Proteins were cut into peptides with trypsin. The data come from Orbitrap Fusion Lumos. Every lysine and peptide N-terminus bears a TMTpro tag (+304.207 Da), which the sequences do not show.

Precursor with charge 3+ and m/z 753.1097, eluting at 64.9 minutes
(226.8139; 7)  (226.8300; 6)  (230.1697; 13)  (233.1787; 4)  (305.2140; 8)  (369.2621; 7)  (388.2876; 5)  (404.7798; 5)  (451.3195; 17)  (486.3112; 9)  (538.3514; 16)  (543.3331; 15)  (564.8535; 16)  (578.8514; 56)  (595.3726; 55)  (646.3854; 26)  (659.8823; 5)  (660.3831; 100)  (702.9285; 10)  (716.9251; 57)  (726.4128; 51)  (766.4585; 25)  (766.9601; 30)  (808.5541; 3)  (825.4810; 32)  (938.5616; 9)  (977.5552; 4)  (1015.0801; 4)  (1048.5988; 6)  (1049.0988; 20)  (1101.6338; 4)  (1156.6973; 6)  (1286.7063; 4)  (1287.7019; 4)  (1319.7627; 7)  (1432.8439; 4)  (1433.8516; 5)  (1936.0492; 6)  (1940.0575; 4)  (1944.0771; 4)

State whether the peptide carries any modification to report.
Negative.

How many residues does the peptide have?
Residue count: 13.

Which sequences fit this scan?
KAYGGAYIVMGSK
Match probability: 99%

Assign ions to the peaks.
m/z 305.2140: intact tag
m/z 369.2621: b1++
m/z 404.7798: b2++
m/z 451.3195: y1
m/z 486.3112: b3++
m/z 538.3514: y2
m/z 543.3331: b5++
m/z 578.8514: b6++
m/z 595.3726: y3
m/z 660.3831: b7++
m/z 716.9251: b8++
m/z 726.4128: y4
m/z 766.4585: b9++
m/z 766.9601: b9++ isotope
m/z 808.5541: b2
m/z 825.4810: y5
m/z 938.5616: y6
m/z 1101.6338: y7
m/z 1156.6973: b6
m/z 1286.7063: y10
m/z 1287.7019: y10 isotope
m/z 1319.7627: b7
m/z 1432.8439: b8
m/z 1433.8516: b8 isotope

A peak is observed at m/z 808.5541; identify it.
That peak, m/z 808.5541, is b2: the first 2 residues (KA), charge 1+.

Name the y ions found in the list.
y1, y2, y3, y4, y5, y6, y7 and y10.